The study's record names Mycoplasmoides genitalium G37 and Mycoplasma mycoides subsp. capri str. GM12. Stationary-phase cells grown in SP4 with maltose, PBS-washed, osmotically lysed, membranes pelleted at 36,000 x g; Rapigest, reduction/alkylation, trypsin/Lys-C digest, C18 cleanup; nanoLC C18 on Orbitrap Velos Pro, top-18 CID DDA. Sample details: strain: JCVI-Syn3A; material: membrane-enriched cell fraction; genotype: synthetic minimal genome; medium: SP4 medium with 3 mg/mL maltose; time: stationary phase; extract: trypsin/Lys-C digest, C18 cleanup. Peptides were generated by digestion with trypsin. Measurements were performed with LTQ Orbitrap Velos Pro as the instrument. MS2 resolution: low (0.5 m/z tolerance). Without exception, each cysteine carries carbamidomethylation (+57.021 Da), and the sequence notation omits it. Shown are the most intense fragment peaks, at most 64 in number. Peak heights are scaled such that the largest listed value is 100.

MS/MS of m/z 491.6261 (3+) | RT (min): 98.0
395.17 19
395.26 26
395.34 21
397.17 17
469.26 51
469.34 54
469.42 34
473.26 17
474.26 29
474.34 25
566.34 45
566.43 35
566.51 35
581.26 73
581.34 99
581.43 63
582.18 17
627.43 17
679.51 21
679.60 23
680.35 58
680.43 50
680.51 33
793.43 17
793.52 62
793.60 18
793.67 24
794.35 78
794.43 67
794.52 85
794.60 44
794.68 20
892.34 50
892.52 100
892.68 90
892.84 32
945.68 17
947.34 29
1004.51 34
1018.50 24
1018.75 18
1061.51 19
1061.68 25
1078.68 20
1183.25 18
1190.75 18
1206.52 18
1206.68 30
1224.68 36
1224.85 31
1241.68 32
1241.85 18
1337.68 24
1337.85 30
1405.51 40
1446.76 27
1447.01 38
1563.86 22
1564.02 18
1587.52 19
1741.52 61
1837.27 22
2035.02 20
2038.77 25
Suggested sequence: KLNIPLNVWTFK (secure, 99%)
Formula: C72H113N17O16
Matched intensity: 28%
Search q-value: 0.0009
From protein: Glycerophosphoryl diester phosphodiesterase family protein (TS59_0167, A0AAE2EI40)
Neutral mass: 1471.856 Da
Residues the ladder does not order: K1-I4, T10-K12
Assignments: b8 = 892.52; y4 = 581.34; y6 = 794.52; b7 = 793.52; y5 = 680.35; b4 = 469.34; b5 = 566.34; y8 = 1004.51; y3 = 395.26; b9-NH3 = 1061.68; b6 = 679.60; b9 = 1078.68; b7^2+ = 397.17